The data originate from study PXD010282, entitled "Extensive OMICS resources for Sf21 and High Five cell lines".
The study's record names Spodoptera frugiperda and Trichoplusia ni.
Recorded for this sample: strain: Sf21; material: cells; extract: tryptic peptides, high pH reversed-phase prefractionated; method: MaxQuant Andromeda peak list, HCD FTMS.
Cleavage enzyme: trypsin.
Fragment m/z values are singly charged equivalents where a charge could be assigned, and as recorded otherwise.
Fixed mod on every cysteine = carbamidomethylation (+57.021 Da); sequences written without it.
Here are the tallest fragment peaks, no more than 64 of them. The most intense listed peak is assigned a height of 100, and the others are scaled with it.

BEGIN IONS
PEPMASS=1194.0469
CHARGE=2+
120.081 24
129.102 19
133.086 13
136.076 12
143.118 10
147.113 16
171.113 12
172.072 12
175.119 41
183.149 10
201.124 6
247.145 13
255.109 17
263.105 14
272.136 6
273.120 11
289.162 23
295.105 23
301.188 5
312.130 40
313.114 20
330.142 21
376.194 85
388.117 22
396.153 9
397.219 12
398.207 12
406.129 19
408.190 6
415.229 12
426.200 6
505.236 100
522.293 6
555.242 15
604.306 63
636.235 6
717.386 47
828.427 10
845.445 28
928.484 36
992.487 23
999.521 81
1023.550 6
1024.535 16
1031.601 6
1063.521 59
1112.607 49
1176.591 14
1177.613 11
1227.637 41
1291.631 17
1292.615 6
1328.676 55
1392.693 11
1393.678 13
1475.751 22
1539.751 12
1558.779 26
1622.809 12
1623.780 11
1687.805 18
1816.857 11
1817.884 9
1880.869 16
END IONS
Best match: NGTGIEEM[+15.9949]FTDIAM[+15.9949]QLVESNR (0.99)
Modifications: oxidation on M8 and oxidation on M14
Formula: C98H159N27O38S2
Error: +0.5 ppm
Bonds covered: 15 of 20
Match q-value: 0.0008
From protein: Ras-related protein Rab-1A (LOC118273454, A0A2H1VZL7)
Organism: Spodoptera frugiperda
Order taken from the database: N1-G2, I5-M8, D11-I12
Marked peaks: y1 at 175.119, y2 at 289.162, y3 at 376.194, y4 at 505.236, y5 at 604.306, y6 at 717.386, y7 at 845.445, y8 at 992.487, y9 at 1063.521, y11 at 1291.631, y12 at 1392.693, y13 at 1539.751, b2 at 172.072, b3 at 273.120, b4 at 330.142, y2-NH3 at 272.136, y7-NH3 at 828.427, y8-CH4SO at 928.484, y9-CH4SO at 999.521, y10-CH4SO at 1112.607, y11-CH4SO at 1227.637, y12-CH4SO at 1328.676, y13-CH4SO at 1475.751, y16-CH4SO at 1880.869, b3-H2O at 255.109, b4-H2O at 312.130, b4-NH3 at 313.114, b5-NH3 at 426.200, b6-NH3 at 555.242, GI-CO internal at 143.118, GI internal at 171.113, EEM[+15.9949]-H2O internal at 388.117, EEM[+15.9949] internal at 406.129, Imm-F at 120.081